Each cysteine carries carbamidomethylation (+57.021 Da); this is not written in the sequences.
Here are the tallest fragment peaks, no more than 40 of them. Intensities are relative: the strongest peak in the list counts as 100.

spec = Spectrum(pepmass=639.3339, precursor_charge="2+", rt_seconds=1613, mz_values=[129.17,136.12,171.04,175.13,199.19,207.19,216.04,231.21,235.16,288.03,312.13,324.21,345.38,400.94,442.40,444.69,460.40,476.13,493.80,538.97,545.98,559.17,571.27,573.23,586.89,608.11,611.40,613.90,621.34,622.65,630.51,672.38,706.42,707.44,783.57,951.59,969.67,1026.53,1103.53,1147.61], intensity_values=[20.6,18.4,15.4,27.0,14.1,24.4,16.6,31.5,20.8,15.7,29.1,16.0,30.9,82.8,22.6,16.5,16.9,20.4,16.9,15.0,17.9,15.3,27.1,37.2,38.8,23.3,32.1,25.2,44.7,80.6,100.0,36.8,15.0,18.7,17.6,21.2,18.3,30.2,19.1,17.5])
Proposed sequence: LGRDEVAAYGAR (99%)
Modifications: none
Elemental formula: C54H88N18O18
Calculated monoisotopic mass: 1276.6524 Da
Share of listed intensity explained: 30%
Measured neutral mass: 1276.653 Da
Order not shown by the fragments: L1-G2, A7-A11
Fragment assignments: 175.13 y1 | 608.11 y6 | 707.44 y7 | 951.59 y9 | 476.13 y9^2 | 171.04 b2 | 442.40 b4 | 571.27 b5 | 1103.53 b11 | 1147.61 y11-NH3 | 630.51 p-H2O^2 | 136.12 immonium Y

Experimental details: Sample organism: Methylorubrum extorquens PA1. Digestion protease: trypsin. Recorded with HCD fragmentation (instrument: Orbitrap Fusion). The fragment scans are low resolution (about ±0.5 m/z).